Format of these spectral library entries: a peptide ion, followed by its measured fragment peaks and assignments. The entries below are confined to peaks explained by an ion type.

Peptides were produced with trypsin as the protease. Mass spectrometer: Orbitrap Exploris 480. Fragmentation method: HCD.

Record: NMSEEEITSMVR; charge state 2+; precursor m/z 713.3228
102.056:205 E immonium; 104.053:704 M immonium; 175.120:822 y1+; 189.087:225 internal TS; 217.083:519 internal SE; 218.097:4287 a2+
229.065:733 b2-NH3+; 246.092:3247 b2+; 259.093:360 internal EE; 274.189:369 y2+; 315.114:792 b3-H2O+; 316.096:337 b3-NH3+
328.115:136 internal SEE-H2O; 333.124:630 b3+; 346.127:377 internal SEE; 388.136:139 internal EEE; 405.230:450 y3+; 444.158:384 b4-H2O+
462.167:206 b4+; 475.168:310 internal SEEE; 492.262:1445 y4+; 591.210:230 b5+; 593.310:3637 y5+; 703.227:144 b6-NH3+
706.395:2719 y6+; 720.252:254 b6+; 817.428:253 y7-H2O+; 835.438:3154 y7+; 946.470:488 y8-H2O+; 964.482:3952 y8+
1075.517:537 y9-H2O+; 1093.525:3423 y9+; 1162.545:892 y10-H2O+; 1180.557:9999 y10+
How sure: 99%

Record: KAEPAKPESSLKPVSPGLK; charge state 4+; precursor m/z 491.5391
102.056:424 E immonium; 129.103:9999 y1-H2O+; 130.087:542 y1-NH3+; 147.114:757 y1+; 200.140:461 b2+; 312.157:993 b3-NH3+
329.186:865 b3+; 349.218:2500 y7++; 414.274:1479 y4+; 446.931:1040 y13+++; 487.285:974 prec-NH3++++; 487.536:1504 prec-NH3++++ M+1
497.274:829 b5+; 501.308:1576 y5+; 545.660:837 y16+++; 600.383:657 y6+; 625.371:586 b6+; 642.349:503 internal PESSLK
669.889:1963 y13++; 670.392:2309 y13++ M+1; 697.431:3936 y7+; 809.465:1262 y16-NH3++
How sure: 99%

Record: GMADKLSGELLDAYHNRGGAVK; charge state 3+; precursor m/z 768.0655
104.053:1198 M immonium; 110.072:2712 H immonium; 129.103:9999 y1-H2O+; 130.086:1224 y1-NH3+; 136.076:3149 Y immonium; 147.113:2442 y1+
161.076:1405 a2+; 189.069:2078 b2+; 260.108:936 b3+; 536.782:2495 y10++; 616.311:2646 b6+; 701.407:2055 y7+
703.350:1139 b7+; 705.374:1211 y20+++; 762.375:3313 prec-NH3+++; 800.421:1641 y15++; 838.462:1796 y8+; 843.936:8270 y16++
900.477:6165 y17++; 964.517:1507 y18++; 1187.595:1477 y11+
How sure: 99%

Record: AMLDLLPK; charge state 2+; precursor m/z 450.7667
104.053:1800 M immonium; 129.103:1931 y1-H2O+; 147.113:587 y1+; 175.090:8593 a2+; 203.085:3205 b2+; 226.155:946 y2-H2O+
229.120:944 internal LD; 244.166:8593 y2+; 342.204:2004 internal LDL; 357.252:904 y3+; 470.334:1130 y4+; 698.445:9999 y6+
829.491:1135 y7+
How sure: 99%

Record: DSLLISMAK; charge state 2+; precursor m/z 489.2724
104.054:511 M immonium; 129.103:4858 y1-H2O+; 130.087:781 y1-NH3+; 147.113:1810 y1+; 175.072:3923 a2+; 185.058:845 b2-H2O+
200.140:628 y2-H2O+; 201.125:1169 y2-NH3+; 203.067:3381 b2+; 218.151:2778 y2+; 219.081:586 internal SM; 290.121:651 internal SMA
298.142:5869 b3-H2O+; 314.209:1063 internal SLL; 316.151:2483 b3+; 349.193:1789 y3+; 436.225:6635 y4+; 549.309:9755 y5+
662.395:9999 y6+; 775.482:2240 y7+
How sure: 99%